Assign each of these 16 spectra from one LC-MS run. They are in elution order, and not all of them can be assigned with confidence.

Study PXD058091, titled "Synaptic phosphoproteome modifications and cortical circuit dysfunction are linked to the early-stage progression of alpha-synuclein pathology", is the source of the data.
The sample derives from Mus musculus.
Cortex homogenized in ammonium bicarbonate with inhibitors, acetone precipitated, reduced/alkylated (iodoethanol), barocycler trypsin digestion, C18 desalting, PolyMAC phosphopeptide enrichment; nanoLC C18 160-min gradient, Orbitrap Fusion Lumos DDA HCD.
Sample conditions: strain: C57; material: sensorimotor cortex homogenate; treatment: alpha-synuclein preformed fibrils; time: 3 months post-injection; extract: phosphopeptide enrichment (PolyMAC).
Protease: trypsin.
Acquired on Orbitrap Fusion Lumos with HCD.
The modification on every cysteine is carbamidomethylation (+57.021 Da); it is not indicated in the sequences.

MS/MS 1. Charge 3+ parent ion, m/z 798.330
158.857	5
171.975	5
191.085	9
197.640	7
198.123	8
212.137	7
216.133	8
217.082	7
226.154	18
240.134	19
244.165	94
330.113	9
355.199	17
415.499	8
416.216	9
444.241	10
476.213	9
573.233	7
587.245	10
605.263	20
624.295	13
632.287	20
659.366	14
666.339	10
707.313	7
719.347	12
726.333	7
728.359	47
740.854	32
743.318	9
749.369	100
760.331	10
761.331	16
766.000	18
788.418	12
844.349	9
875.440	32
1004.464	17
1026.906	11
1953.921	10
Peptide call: MSEKETS[Phospho]SGEDQESESKAEPK (weak) or MSEKETSS[Phospho]GEDQESESKAEPK (very weak) or MSEKET[Phospho]SSGEDQESESKAEPK (very weak)
The peaks do not settle the modification site.
Organism: Mus musculus
Peak identities, taking the likeliest candidate: y2+ = 244.165 | y8+ = 875.440 | b5+ = 605.263 | y2-H2O+ = 226.154 | y3-H2O+ = 355.199 | y6+ = 659.366 | y11++ = 624.295 | y7+ = 788.418 | y4+ = 444.241 | b5-H2O+ = 587.245 | b3-H2O+ = 330.113 | y15++ = 844.349 | ESKA internal = 416.216 | a2+ = 191.085 | b4+ = 476.213

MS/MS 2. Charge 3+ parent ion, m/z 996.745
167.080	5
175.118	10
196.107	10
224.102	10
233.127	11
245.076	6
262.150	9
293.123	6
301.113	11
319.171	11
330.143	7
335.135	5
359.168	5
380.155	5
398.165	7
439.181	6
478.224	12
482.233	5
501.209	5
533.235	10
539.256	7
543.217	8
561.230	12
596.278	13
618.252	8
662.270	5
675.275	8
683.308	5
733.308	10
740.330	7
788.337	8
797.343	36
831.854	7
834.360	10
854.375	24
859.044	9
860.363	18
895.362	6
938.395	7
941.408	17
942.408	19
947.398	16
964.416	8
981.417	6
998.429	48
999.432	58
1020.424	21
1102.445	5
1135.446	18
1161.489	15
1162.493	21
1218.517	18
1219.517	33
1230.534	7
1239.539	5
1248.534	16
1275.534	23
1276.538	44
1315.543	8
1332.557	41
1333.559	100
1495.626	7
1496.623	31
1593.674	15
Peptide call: EDAPPEDKESESEAKLDGETAS[Phospho]DSESR (strong)
Monoisotopic mass: 2987.2041 Da | Backbone bonds with an ion: 5 of 26 | Organism: Mus musculus
Peak identities: y10-H3PO4+ = 1020.424 | y11-H3PO4+ = 1135.446 | y12-H3PO4+ = 1248.534 | y4+ = 478.224 | y7-H3PO4+ = 733.308 | y1+ = 175.118 | y8-H3PO4+ = 834.360 | y2+ = 262.150 | b18++ = 964.416 | b2+ = 245.076 | y23-H3PO4++ = 1239.539 | y6-H3PO4+ = 662.270

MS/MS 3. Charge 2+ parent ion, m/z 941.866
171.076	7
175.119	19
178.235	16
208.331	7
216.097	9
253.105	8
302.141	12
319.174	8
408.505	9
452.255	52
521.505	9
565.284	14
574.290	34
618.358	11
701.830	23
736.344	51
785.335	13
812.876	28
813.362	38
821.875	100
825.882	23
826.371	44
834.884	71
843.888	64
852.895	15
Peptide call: NTS[Phospho]AS[Phospho]DEDERLSVGSR (strong)
Monoisotopic mass: 1881.7143 Da | Backbone bonds with an ion: 6 of 15
Peak identities: y8++ = 452.255 | y10++ = 574.290 | y13-H3PO4++ = 701.830 | y1+ = 175.119 | y10-H2O++ = 565.284 | y14-H3PO4++ = 785.335 | y6+ = 618.358 | b2+ = 216.097 | y3+ = 319.174

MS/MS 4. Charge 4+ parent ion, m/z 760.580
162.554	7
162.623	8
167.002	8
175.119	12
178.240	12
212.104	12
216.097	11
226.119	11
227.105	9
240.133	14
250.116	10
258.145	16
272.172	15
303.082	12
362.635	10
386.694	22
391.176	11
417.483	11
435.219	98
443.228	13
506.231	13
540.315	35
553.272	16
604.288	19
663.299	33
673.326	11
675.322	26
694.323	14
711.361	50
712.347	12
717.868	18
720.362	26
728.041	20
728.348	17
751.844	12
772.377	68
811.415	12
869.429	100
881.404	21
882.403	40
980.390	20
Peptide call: AKDQPDGTSLS[Phospho]PAQS[Phospho]PSQSQPPAACTPR (very weak) or AKDQPDGTS[Phospho]LS[Phospho]PAQSPSQSQPPAACTPR (very weak) or AKDQPDGT[Phospho]SLS[Phospho]PAQSPSQSQPPAACTPR (very weak) or AKDQPDGTS[Phospho]LSPAQS[Phospho]PSQSQPPAACTPR (very weak)
The peaks do not settle the modification site.
Peak identities, taking the likeliest candidate: y8+ = 869.429 | y8++ = 435.219 | y7+ = 772.377 | b9-H2O+ = 882.403 | y6+ = 675.322 | y7++ = 386.694 | y5+ = 604.288 | y2+ = 272.172 | PAA internal = 240.133 | b7-H2O+ = 694.323 | b4+ = 443.228 | y1+ = 175.119 | QP internal = 226.119 | SQ internal = 216.097

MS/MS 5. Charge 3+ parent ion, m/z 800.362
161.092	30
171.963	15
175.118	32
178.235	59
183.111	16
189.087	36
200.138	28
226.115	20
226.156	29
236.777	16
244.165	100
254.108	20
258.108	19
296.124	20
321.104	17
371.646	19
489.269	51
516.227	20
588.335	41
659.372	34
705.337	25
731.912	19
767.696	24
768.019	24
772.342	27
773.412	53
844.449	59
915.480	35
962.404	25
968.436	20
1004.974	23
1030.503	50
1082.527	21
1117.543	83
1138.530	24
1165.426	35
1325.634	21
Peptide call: STSDKPSS[Phospho]PESVSDAANAVSGTPK (moderate) or STSDKPS[Phospho]SPESVSDAANAVSGTPK (very weak) or STS[Phospho]DKPSSPESVSDAANAVSGTPK (very weak)
The peaks do not settle the modification site.
Organism: Mus musculus
Peak identities, taking the likeliest candidate: y2+ = 244.165 | y12+ = 1117.543 | y9+ = 844.449 | y8+ = 773.412 | y5+ = 489.269 | y11+ = 1030.503 | y6+ = 588.335 | b2+ = 189.087 | b11-H2O+ = 1165.426 | y10+ = 915.480 | y7+ = 659.372 | a2+ = 161.092 | y2-H2O+ = 226.156 | b8-H3PO4+ = 772.342 | precursor-H3PO4+++ = 767.696 | y20++ = 1004.974 | b3-H2O+ = 258.108

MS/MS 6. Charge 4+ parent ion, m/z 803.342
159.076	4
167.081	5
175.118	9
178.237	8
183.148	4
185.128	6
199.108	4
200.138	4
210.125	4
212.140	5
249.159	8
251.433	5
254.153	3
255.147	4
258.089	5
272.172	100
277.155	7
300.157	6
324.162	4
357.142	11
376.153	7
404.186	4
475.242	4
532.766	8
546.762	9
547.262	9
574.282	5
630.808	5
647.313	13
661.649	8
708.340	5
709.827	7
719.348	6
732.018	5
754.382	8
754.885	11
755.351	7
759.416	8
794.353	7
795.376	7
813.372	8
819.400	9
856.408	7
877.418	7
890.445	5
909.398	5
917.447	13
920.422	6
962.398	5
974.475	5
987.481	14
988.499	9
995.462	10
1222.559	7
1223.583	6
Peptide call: AAKPCPTEAS[Phospho]PPAAS[Phospho]PSGDSSPPATAPYDPR (very weak) or AAKPCPTEAS[Phospho]PPAASPSGDSS[Phospho]PPATAPYDPR (very weak) or AAKPCPTEAS[Phospho]PPAASPSGDS[Phospho]SPPATAPYDPR (very weak) or AAKPCPTEAS[Phospho]PPAASPS[Phospho]GDSSPPATAPYDPR (very weak)
The peaks do not settle the modification site.
Peak identities, taking the likeliest candidate: y2+ = 272.172 | y9+ = 987.481 | y5+ = 647.313 | PSGD internal = 357.142 | b10-H3PO4+ = 995.462 | y1+ = 175.118 | b11-H3PO4++ isotope = 547.262 | b11-H3PO4++ = 546.762 | y7+ = 819.400 | PYD internal = 376.153 | y19++ = 962.398 | PC internal = 258.089 | b13-H3PO4++ = 630.808 | b9-NH3+ = 909.398 | b7-H2O+ = 708.340 | y8+ = 890.445 | y2-NH3+ = 255.147 | AK internal = 200.138 | y5++ = 324.162 | PT internal = 199.108 | b3-NH3+ = 254.153

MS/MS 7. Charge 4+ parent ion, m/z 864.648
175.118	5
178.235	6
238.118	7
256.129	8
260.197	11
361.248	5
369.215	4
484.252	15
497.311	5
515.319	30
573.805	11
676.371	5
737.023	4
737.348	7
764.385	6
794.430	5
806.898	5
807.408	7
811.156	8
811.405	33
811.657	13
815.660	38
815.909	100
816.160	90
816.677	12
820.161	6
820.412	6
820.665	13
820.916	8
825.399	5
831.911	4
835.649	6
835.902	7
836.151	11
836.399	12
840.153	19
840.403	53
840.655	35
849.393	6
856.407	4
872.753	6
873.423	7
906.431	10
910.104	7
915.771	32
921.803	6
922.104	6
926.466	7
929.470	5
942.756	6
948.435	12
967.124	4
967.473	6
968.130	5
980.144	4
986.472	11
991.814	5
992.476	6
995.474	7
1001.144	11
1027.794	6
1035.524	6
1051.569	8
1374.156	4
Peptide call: RTPEPLS[Phospho]RTGS[Phospho]QEGTSMEGSRPAAPAEPGTLK (very weak) or RTPEPLSRTGS[Phospho]QEGTS[Phospho]MEGSRPAAPAEPGTLK (very weak) or RTPEPLS[Phospho]RTGSQEGTS[Phospho]MEGSRPAAPAEPGTLK (very weak) or RTPEPLSRTGSQEGT[Phospho]S[Phospho]MEGSRPAAPAEPGTLK (very weak)
The peaks do not settle the modification site.
Peak identities, taking the likeliest candidate: precursor-H3PO4++++ isotope = 840.403 | precursor-H3PO4++++ 2nd isotope = 840.655 | y5+ = 515.319 | precursor-H3PO4++++ = 840.153 | b4+ = 484.252 | y2+ = 260.197 | y11+ = 1051.569 | y5-H2O+ = 497.311 | y3+ = 361.248 | y14++ = 676.371

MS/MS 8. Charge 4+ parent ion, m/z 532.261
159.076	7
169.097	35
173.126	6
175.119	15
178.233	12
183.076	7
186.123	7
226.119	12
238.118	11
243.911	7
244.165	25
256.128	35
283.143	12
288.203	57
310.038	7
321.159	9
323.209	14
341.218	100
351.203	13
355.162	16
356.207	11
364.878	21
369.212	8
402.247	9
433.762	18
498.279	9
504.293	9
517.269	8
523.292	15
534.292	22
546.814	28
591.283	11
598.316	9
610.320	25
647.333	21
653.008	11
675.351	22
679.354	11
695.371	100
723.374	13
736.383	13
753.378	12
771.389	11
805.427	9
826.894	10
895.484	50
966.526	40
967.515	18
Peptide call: AQRPPEGMS[Phospho]PELPPRDLR (strong)
Monoisotopic mass: 2125.0140 Da | Backbone bonds with an ion: 8 of 17 | Organism: Mus musculus
Peak identities: y2+ = 288.203 | y9++ = 546.814 | PELPP internal = 534.292 | y12-H3PO4++ = 675.351 | y9+++ = 364.878 | y7++ = 433.762 | y1+ = 175.119 | b7+ = 736.383 | b3+ = 356.207 | b6+ = 679.354 | y8++ = 498.279 | b2-NH3+ = 183.076

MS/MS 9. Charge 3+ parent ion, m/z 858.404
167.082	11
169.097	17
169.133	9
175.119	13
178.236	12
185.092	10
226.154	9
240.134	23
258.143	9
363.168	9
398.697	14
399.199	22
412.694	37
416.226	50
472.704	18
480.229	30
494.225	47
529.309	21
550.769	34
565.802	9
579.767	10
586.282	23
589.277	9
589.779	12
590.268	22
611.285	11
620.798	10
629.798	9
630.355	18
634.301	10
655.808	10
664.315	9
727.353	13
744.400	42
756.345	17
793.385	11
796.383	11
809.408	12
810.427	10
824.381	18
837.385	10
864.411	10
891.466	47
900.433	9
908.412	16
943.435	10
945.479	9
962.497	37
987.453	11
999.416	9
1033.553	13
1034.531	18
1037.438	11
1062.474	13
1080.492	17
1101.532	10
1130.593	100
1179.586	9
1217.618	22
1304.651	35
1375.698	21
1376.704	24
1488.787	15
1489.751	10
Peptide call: ASPQHS[Phospho]PHYLASSPAAFNTLPSGR (moderate) or AS[Phospho]PQHSPHYLASSPAAFNTLPSGR (very weak)
The peaks do not settle the modification site.
Organism: Mus musculus
Peak identities, taking the likeliest candidate: y11+ = 1130.593 | y4+ = 416.226 | y8+ = 891.466 | b9-H3PO4++ = 494.225 | y7+ = 744.400 | y9+ = 962.497 | b8-H3PO4++ = 412.694 | y13+ = 1304.651 | b10-H3PO4++ = 550.769 | y14+ isotope = 1376.704 | b11-H3PO4++ = 586.282 | PAA internal = 240.134 | y12+ = 1217.618 | y4-NH3+ = 399.199 | b6-H3PO4+ = 590.268 | y5+ = 529.309 | y14+ = 1375.698 | b8-H3PO4+ = 824.381 | y6+ = 630.355 | PA internal = 169.097 | y15+ = 1488.787 | y1+ = 175.119 | y10+ = 1033.553 | b9-H3PO4+ = 987.453 | SP-H2O internal = 167.082 | SP internal = 185.092 | b12-H3PO4++ = 629.798 | y11++ = 565.802 | y9-NH3+ = 945.479 | FNT internal = 363.168

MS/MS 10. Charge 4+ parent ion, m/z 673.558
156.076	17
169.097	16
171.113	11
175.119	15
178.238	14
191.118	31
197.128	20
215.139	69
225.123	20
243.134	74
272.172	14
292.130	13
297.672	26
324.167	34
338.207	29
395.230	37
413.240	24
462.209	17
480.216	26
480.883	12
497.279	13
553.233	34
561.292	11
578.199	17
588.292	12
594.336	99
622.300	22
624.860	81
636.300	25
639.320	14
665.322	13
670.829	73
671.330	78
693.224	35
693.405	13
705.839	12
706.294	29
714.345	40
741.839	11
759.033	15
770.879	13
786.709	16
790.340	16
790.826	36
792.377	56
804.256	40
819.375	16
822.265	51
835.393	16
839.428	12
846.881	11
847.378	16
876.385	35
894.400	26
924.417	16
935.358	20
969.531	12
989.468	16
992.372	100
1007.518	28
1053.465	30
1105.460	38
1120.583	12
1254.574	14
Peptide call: AFTGREFDELSPS[Phospho]AQRDACLNAR (strong)
Monoisotopic mass: 2690.1908 Da | Backbone bonds with an ion: 5 of 22 | Organism: Mus musculus
Peak identities: y12-H3PO4++ isotope = 671.330 | y12-H3PO4++ = 670.829 | b7-NH3+ = 792.377 | y13-H3PO4++ = 714.345 | a2+ = 191.118 | b9+ = 1053.465 | y12+++ = 480.216 | y11-H3PO4++ = 622.300 | b8+ = 924.417 | y15-H3PO4++ = 835.393 | y7+ = 819.375 | y1+ = 175.119 | y14-H3PO4++ = 770.879

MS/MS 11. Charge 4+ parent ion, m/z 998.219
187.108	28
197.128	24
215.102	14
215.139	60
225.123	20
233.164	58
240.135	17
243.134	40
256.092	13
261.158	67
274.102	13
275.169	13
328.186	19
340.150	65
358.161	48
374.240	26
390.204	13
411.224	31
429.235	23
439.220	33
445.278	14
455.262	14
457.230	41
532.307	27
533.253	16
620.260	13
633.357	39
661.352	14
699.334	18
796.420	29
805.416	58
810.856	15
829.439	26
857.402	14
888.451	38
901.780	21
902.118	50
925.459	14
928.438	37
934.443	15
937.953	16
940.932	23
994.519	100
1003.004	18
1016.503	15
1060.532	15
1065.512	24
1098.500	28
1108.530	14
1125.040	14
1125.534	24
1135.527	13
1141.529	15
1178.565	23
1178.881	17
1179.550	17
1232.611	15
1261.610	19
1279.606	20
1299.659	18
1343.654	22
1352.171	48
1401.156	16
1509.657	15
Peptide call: EIDVLEFGESAPAASKENSAAPS[Phospho]PGRPQSASPAKEEQK (strong)
Monoisotopic mass: 3988.8691 Da | Backbone bonds with an ion: 10 of 37 | Organism: Mus musculus
Peak identities: b3-H2O+ = 340.150 | a2+ = 215.139 | y15++ = 805.416 | y26+++ isotope = 902.118 | b3+ = 358.161 | b4+ = 457.230 | b2+ = 243.134 | y17-H3PO4++ = 888.451 | y17-H2O++ = 928.438 | b4-H2O+ = 439.220 | y15-H2O++ = 796.420 | y7+ = 829.439 | a4+ = 429.235 | y34+++ = 1178.565 | y26+++ = 901.780 | b2-H2O+ = 225.123 | IDV internal = 328.186 | y12+ = 1299.659 | y20-H3PO4++ = 1003.004 | APA internal = 240.135 | y4+ = 533.253 | PAASK internal = 455.262 | y5+ = 661.352 | y2+ = 275.169 | LEF internal = 390.204 | GES internal = 274.102 | GES-H2O internal = 256.092

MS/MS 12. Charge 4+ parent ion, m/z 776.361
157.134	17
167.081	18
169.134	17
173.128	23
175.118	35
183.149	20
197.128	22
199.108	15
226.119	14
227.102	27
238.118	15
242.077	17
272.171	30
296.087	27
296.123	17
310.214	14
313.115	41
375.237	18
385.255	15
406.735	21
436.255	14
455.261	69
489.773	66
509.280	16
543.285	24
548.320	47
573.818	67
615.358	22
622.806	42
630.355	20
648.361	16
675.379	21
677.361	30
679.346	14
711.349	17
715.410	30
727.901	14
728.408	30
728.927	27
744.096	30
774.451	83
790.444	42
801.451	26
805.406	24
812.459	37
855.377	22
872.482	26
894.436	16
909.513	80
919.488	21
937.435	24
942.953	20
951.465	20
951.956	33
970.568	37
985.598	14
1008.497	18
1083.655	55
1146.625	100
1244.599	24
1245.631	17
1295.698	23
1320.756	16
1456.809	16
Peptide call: ALQSHSSPECKEEPEPLS[Phospho]PELEYIPR (strong)
Monoisotopic mass: 3101.4053 Da | Backbone bonds with an ion: 10 of 25 | Organism: Mus musculus
Peak identities: y4+ = 548.320 | y6+ = 790.444 | y1+ = 175.118 | y5+ = 677.361 | y2+ = 272.171 | y9-H3PO4++ = 543.285 | b9+ = 937.435 | y11-H3PO4+ = 1295.698 | b15++ = 855.377 | y7+ = 919.488 | b7+ = 711.349 | a2+ = 157.134 | y3+ = 385.255

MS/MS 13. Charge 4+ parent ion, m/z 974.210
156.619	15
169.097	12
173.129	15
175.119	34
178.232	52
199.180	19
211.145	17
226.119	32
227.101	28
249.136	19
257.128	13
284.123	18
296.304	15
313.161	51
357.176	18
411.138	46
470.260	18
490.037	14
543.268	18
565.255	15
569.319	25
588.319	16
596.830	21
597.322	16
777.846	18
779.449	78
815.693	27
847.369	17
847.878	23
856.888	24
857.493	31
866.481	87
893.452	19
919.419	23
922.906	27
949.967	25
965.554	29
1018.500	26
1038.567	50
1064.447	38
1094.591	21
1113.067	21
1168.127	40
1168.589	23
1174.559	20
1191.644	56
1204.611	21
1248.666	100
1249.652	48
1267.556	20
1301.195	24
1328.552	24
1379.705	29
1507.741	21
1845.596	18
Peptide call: SRS[Phospho]PPSVSPTHDPQSAMDTSLQGAMGPEVSPLTVHGR (weak) or S[Phospho]RSPPSVSPTHDPQSAMDTSLQGAMGPEVSPLTVHGR (very weak) or SRSPPSVS[Phospho]PTHDPQSAMDTSLQGAMGPEVSPLTVHGR (very weak)
The peaks do not settle the modification site.
Organism: Mus musculus
Peak identities, taking the likeliest candidate: y12+ = 1248.666 | y8+ = 866.481 | y7+ = 779.449 | y11+ = 1191.644 | b3-H3PO4+ = 313.161 | b3+ = 411.138 | b20-H2O++ = 1064.447 | y1+ = 175.119 | PQ internal = 226.119 | y9+ = 965.554 | y13+ = 1379.705 | PE internal = 227.101 | y5+ = 569.319 | b12+ = 1328.552 | b16-H2O++ isotope = 847.878 | y10+ = 1094.591 | GPE internal = 284.123 | b16-H2O++ = 847.369 | PL internal = 211.145

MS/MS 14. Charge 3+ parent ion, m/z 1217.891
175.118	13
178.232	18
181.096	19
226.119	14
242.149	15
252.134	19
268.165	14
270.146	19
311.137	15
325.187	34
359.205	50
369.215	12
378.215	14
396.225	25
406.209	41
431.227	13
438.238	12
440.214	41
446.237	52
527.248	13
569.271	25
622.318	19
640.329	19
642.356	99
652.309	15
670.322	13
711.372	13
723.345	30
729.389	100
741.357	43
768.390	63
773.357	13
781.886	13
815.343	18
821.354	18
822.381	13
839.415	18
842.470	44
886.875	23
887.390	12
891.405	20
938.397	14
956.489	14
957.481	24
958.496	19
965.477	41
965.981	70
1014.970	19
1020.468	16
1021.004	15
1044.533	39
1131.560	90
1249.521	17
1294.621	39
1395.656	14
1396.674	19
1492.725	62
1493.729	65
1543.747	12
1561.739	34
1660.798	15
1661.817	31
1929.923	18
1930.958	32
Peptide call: SS[Phospho]PGLYTAPVQDSLQPTAVS[Phospho]PTYSSDISPVSPSR (weak) or SSPGLYT[Phospho]APVQDSLQPTAVS[Phospho]PTYSSDISPVSPSR (very weak) or S[Phospho]SPGLYTAPVQDSLQPTAVS[Phospho]PTYSSDISPVSPSR (very weak)
The peaks do not settle the modification site.
Organism: Mus musculus
Peak identities, taking the likeliest candidate: y7+ = 729.389 | y6+ = 642.356 | y11+ = 1131.560 | y19-H3PO4++ isotope = 965.981 | y14+ isotope = 1493.729 | y14+ = 1492.725 | y4+ = 446.237 | y3+ = 359.205 | y8+ = 842.470 | y19-H3PO4++ = 965.477 | PVQD internal = 440.214 | y12+ = 1294.621 | y10+ = 1044.533 | PVQ internal = 325.187 | y15-H3PO4+ = 1561.739 | APVQ internal = 396.225 | TAP-H2O internal = 252.134 | TAP internal = 270.146 | PVQDSL internal = 640.329 | y15-H2O++ = 821.354 | y19-H3PO4+ = 1929.923 | LQ internal = 242.149 | b4-H3PO4+ = 311.137 | y16-H3PO4+ = 1660.798 | QP internal = 226.119 | PGL internal = 268.165 | y13+ = 1395.656 | PVQDS internal = 527.248 | y1+ = 175.118 | y7-H2O+ = 711.372 | PGLY internal = 431.227 | TAPV internal = 369.215

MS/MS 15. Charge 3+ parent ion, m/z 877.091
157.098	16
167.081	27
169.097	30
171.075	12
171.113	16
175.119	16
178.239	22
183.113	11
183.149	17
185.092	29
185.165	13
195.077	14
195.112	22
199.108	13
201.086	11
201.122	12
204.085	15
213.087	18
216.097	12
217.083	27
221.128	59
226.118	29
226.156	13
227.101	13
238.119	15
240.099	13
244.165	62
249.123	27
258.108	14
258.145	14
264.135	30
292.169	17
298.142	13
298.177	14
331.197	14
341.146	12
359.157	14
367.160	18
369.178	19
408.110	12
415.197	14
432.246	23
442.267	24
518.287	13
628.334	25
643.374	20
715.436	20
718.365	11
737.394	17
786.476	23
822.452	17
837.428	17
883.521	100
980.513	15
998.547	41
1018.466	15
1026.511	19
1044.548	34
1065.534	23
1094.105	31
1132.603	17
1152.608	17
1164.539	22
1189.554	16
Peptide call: AVSEVS[Phospho]INRS[Phospho]LDSLDPAGLLTSPK (very weak) or AVSEVS[Phospho]INRSLDS[Phospho]LDPAGLLTSPK (very weak) or AVSEVSINRS[Phospho]LDS[Phospho]LDPAGLLTSPK (very weak) or AVS[Phospho]EVS[Phospho]INRSLDSLDPAGLLTSPK (very weak)
The peaks do not settle the modification site.
Peak identities, taking the likeliest candidate: y9+ = 883.521 | y2+ = 244.165 | y10+ = 998.547 | PAG internal = 226.118 | y9++ = 442.267 | y8+ = 786.476 | y4+ = 432.246 | y7+ = 715.436 | b4-H2O+ = 369.178 | y3-H2O++ = 157.098 | b2+ = 171.113 | b9-H2O+ = 1018.466 | b3+ = 258.145 | y3+ = 331.197 | y2-H2O+ = 226.156 | DPAG internal = 341.146

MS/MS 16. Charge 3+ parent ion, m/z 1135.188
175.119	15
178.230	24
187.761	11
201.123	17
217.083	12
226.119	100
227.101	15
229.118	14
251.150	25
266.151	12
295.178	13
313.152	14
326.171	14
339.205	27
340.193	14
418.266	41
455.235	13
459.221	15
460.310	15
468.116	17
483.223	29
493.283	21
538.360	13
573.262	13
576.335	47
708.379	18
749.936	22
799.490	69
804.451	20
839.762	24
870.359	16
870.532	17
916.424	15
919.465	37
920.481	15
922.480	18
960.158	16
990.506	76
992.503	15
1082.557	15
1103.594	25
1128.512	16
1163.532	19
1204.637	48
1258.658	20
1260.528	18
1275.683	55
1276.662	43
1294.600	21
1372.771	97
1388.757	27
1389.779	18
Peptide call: HLSNVS[Phospho]STGS[Phospho]IDMVDSPQLATLADEVSASLAK (very weak) or HLSNVS[Phospho]S[Phospho]TGSIDMVDSPQLATLADEVSASLAK (very weak) or HLS[Phospho]NVS[Phospho]STGSIDMVDSPQLATLADEVSASLAK (very weak) or HLS[Phospho]NVSS[Phospho]TGSIDMVDSPQLATLADEVSASLAK (very weak)
The peaks do not settle the modification site.
Peak identities, taking the likeliest candidate: y10+ = 990.506 | y13+ = 1275.683 | y12+ = 1204.637 | y6+ = 576.335 | y4+ = 418.266 | y9+ = 919.465 | PQL internal = 339.205 | y14+ = 1388.757 | b2+ = 251.150 | y11+ = 1103.594 | y8+ = 804.451 | y13-NH3+ = 1258.658 | b12-H3PO4+ = 1260.528 | y2-NH3+ = 201.123 | SPQ internal = 313.152 | b11-H3PO4++ = 573.262